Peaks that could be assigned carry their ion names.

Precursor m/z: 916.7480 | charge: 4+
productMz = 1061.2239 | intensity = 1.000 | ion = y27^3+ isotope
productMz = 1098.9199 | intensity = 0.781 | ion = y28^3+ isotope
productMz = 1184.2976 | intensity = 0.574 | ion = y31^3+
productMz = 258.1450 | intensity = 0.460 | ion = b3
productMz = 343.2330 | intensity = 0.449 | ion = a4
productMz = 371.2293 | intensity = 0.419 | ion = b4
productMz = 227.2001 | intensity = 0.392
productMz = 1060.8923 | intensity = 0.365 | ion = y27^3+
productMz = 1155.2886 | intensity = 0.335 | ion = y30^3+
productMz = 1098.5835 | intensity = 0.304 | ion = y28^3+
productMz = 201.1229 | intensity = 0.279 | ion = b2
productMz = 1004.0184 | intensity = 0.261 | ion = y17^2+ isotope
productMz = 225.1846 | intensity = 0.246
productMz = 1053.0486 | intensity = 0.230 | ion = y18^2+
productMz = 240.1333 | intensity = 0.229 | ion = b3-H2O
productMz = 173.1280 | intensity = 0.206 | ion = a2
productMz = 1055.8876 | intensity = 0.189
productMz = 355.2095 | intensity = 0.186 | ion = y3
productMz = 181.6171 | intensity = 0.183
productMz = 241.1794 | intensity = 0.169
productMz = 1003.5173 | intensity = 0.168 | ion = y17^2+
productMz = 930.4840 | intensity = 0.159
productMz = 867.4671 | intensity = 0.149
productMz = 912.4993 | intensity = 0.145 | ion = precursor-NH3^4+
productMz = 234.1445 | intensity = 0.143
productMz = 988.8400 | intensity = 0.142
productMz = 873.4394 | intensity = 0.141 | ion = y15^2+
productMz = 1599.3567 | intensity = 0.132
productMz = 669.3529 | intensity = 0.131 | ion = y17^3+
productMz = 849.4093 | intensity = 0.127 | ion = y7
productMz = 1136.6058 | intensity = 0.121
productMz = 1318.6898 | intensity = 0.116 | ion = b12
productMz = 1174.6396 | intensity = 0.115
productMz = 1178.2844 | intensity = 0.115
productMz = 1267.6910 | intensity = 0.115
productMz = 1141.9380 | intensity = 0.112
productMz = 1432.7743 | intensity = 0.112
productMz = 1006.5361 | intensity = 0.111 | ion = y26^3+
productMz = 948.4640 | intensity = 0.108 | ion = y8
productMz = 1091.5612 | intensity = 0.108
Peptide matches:
- ISGLIYEETRGVLKVFLENVIRDAVTYTEHAK, 90%
Precursor error: -1.2 ppm | Matched intensity: 73% | Bond coverage: 13 of 31 | Source protein: Histone H4 (His4, P84040) | Order not fixed by the main ion series: E7-V12, L13-K14, F16-L17, E18-A24, T26-E29, H30-K32

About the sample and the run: Organism of origin: Drosophila melanogaster. Sample conditions: material: ovary; genotype: transgenic Zucchini-TurboID; treatment: bait: Zucchini-TurboID; extract: streptavidin-enriched biotinylated peptides. The digest was prepared with trypsin. Spectra from Orbitrap Eclipse, fragmentation method HCD.